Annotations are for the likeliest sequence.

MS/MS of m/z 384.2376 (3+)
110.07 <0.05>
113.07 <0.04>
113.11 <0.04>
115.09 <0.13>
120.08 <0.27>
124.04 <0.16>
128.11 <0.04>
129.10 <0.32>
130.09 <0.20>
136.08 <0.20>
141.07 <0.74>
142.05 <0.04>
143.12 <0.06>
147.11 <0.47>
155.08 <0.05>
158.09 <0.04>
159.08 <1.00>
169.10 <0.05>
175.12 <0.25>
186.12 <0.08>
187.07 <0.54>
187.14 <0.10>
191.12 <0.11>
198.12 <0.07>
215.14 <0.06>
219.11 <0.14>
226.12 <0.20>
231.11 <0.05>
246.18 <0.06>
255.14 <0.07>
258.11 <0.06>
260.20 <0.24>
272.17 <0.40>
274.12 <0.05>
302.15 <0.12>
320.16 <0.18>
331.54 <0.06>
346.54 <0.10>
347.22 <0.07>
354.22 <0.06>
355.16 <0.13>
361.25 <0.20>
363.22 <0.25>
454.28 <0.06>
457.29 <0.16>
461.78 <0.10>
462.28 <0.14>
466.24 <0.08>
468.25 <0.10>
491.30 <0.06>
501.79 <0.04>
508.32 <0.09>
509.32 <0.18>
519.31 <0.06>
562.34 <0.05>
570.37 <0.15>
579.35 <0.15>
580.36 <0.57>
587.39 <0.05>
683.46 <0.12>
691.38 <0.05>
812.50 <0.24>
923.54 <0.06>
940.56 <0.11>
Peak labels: y1 +R = 175.12 | y2 +P = 272.17 | y3 +K(+57.02) = 457.29 | y4 +L = 570.37 | y5 +L = 683.46 | y6 +E = 812.50 | y7 +Q = 940.56 | y8++ +P = 519.31 | y8+++ = 346.54 | b4 = 468.25 | y1-NH3 = 158.09 | y2-NH3 = 255.14 | y7-NH3 = 923.54 | y7-H2O++ = 461.78
Peptide: LPQELLK(+57.02)PR (highly likely)
Modifications: carbamidomethylation on K7; Chemical formula: C52H91N15O14; Calculated mass: 1149.6870 Da; Intensity explained: 19%; Backbone bonds with an ion: 8 of 8; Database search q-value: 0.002; Taxon: Homo sapiens; Stretches of unproven order: none

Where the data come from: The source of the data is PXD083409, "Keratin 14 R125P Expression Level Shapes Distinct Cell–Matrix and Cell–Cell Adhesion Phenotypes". Sample: Homo sapiens. The proteins underwent trypsin digestion. Spectra from Q Exactive HF.